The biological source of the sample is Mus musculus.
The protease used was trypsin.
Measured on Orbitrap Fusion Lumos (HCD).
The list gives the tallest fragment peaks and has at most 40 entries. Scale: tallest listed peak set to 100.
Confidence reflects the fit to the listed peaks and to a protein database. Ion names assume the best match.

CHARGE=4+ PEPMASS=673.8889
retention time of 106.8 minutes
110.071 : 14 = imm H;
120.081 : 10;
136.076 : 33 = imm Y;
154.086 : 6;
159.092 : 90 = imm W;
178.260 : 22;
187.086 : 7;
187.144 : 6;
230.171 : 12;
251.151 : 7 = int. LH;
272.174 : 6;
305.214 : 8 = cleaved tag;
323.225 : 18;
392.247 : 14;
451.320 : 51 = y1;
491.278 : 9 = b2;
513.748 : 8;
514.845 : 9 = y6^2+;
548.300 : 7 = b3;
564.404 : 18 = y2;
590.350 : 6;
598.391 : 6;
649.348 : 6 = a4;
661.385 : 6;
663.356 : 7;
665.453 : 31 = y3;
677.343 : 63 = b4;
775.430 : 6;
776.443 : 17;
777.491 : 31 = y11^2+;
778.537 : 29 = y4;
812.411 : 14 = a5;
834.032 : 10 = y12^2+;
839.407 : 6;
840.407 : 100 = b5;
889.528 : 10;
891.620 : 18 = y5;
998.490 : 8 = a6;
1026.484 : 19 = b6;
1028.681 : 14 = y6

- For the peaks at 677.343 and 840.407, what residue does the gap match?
  Subtraction gives 163.064, which matches the residue mass of tyrosine (Y) (163.063).

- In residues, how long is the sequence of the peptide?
  It has 18 residues.

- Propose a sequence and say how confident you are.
  - [+304.2071]-ADGEYWLGLQNLHLLTLK[+304.2071] - secure, 99%

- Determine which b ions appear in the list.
  b2, b3, b4, b5 and b6.

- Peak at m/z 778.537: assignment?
  For m/z 778.537, the assignment is y4: the last 4 residues (LTLK), charge 1+.